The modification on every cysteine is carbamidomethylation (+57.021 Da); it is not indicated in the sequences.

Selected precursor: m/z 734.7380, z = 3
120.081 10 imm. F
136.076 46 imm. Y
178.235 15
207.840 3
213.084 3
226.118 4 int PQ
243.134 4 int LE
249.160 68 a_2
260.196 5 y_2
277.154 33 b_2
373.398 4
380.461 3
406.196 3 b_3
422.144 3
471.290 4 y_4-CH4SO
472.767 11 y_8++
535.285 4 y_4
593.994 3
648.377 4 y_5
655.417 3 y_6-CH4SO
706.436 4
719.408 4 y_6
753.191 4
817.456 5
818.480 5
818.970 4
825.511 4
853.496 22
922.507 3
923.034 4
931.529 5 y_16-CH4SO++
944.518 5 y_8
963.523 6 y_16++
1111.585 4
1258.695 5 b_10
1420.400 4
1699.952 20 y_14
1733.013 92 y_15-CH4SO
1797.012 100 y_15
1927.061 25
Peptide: YLEPPLRLEFPQAIQM[+15.9949]LK (confidence 0.90)
Precursor mass error: +0.1 ppm | Explained intensity: 78% | Precursor neutral mass: 2201.192 Da | Order not shown by the fragments: Y1-L2, P5-F10, P11-Q12, Q15-M16, L17-K18

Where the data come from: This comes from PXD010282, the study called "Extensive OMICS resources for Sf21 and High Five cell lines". Species listed for the study: Spodoptera frugiperda and Trichoplusia ni. Proteolysis was carried out with trypsin. Charge deconvolution was applied to those fragments whose charge was readable.